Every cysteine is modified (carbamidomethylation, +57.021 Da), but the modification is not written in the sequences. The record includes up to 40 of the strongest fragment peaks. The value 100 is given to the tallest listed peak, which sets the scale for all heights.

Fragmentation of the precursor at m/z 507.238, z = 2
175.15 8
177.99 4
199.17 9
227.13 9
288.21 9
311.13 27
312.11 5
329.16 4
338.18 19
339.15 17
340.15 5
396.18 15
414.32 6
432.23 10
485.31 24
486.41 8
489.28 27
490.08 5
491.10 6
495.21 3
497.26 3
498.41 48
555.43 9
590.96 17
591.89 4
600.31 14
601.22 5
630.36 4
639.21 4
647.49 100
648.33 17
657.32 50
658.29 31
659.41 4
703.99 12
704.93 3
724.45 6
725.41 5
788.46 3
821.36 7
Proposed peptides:
#1 EGGLGDFYR (confidence 99%)
Mods: none
Formula: C45H64N12O15
Matched intensity: 36%
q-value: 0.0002
Protein's organism: Chlamydomonas reinhardtii
Observed mass: 1012.461 Da
Annotated peaks:
175.15	y1
338.18	y2
485.31	y3
600.31	y4
657.32	y5
227.13	b3-NH3
396.18	b5-H2O
821.36	b8-H2O
498.41	prec-H2O 2+
486.41	y3 M+1
601.22	y4 M+1

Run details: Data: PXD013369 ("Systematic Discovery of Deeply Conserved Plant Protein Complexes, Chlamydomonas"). Sample species: Chlamydomonas reinhardtii. Sample details: run type: fraction series; strain: UTEX 2337 (cell wall-less); material: whole cells; extract: nuclear extract (CelLytic PN kit); method: size exclusion fractionation (BioSep-SEC-s4000), Orbitrap Fusion; fraction: 27. The peptides come from proteins digested with trypsin. Fragments were measured at unit resolution, so match them within 0.5 m/z.